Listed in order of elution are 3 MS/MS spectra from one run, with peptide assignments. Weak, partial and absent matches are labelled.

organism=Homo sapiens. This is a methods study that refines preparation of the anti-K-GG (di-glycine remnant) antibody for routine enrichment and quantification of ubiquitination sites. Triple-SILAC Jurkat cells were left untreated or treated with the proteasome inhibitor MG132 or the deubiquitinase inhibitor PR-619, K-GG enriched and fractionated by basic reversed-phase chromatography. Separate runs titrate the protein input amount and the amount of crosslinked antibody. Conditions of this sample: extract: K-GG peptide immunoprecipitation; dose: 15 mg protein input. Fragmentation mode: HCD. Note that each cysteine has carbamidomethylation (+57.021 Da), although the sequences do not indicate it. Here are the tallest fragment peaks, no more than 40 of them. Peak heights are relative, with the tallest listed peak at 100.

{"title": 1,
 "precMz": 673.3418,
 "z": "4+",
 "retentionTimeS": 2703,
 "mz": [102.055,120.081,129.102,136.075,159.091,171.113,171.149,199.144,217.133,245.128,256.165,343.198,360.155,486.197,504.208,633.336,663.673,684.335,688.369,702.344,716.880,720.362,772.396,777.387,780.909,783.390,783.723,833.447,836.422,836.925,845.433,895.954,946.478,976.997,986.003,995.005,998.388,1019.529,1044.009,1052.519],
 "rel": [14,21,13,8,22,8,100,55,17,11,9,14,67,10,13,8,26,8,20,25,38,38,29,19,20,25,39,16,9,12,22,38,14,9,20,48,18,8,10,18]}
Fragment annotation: 688.369 [y11++] | 716.880 [y12++ +G] | 780.909 [y13++ +Q] | 845.433 [y14++ +E] | 895.954 [y15++ +T] | 946.478 [y16++ +T] | 995.005 [y17++ +P] | 663.673 [y17+++] | 1052.519 [y18++ +D] | 783.390 [y20+++ +PF] | 199.144 [b2 +VV] | 256.165 [b3 +G] | 343.198 [b4 +S] | 702.344 [b7 +PFD] | 1019.529 [y8-H2O] | 772.396 [y13-NH3++] | 836.422 [y14-H2O++] | 836.925 [y14-NH3++] | 986.003 [y17-H2O++] | 1044.009 [y18-NH3++] | 684.335 [b7-H2O] | 171.149 [a2] | 102.055 [immonium E] | 120.081 [immonium F] | 136.075 [immonium Y] | 783.723 [y20+++ isotope]
Top hit: VVGSPFDPTTEQGPQIDKKQ(+0.98)YNKI 35% / VVGSPFDPTTEQGPQIDKKQYN(+0.98)KI 30% / VVGSPFDPTTEQGPQ(+0.98)IDKKQYNKI 25%
These differ only in where the modification sits.
Organism: Homo sapiens
Measured neutral mass: 2689.338 Da

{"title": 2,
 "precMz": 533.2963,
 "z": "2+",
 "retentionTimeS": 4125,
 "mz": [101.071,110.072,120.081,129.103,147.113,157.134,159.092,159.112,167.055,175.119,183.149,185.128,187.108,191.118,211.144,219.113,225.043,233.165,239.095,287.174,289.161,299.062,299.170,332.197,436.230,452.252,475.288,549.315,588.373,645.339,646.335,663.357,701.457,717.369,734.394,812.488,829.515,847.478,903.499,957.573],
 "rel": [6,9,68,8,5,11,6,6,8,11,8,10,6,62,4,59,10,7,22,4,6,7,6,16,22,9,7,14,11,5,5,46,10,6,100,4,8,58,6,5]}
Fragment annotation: 175.119 [y1 +R] | 289.161 [y2 +N] | 436.230 [y3 +F] | 549.315 [y4 +L] | 663.357 [y5 +N] | 734.394 [y6 +A] | 847.478 [y7 +I] | 219.113 [b2 +AF] | 332.197 [b3 +I] | 646.335 [y5-NH3] | 717.369 [y6-NH3] | 191.118 [a2] | 157.134 [int IA-CO] | 185.128 [int IA] | 299.170 [int IAN] | 120.081 [immonium F]
Top hit: AFIANLFNR 99%
Modified residues: none
Organism: Homo sapiens
Measured neutral mass: 1064.578 Da

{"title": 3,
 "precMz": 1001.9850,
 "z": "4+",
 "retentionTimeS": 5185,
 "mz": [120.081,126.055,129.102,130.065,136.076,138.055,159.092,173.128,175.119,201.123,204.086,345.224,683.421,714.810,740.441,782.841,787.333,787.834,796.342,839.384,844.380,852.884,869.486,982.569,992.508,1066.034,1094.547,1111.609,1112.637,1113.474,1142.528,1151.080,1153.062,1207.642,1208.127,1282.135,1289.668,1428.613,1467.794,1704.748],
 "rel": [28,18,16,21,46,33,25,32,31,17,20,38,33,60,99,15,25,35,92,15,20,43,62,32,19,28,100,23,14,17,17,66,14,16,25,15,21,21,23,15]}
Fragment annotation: 982.569 [y9] | 1467.794 [y13] | 992.508 [y17++] | 1066.034 [y18++ +F] | 1094.547 [y19++ +G] | 1151.080 [y20++ +I] | 1207.642 [y21++ +I] | 1113.474 [b10] | 1428.613 [b12 +WE] | 714.810 [b12++] | 796.342 [b13++ +Y] | 1704.748 [b14 +I] | 852.884 [b14++] | 787.333 [b13-H2O++] | 787.834 [b13-NH3++] | 844.380 [b14-NH3++] | 120.081 [immonium F] | 136.076 [immonium Y] | 159.092 [immonium W]
Top hit: ATNPSNRQEDWEYIIGFCDQIN(+0.98)KELEGPQIAVRL 75% / ATNPSNRQEDWEYIIGFCDQ(+0.98)INKELEGPQIAVRL 15%
These differ only in where the modification sits.
Organism: Homo sapiens
Measured neutral mass: 4003.911 Da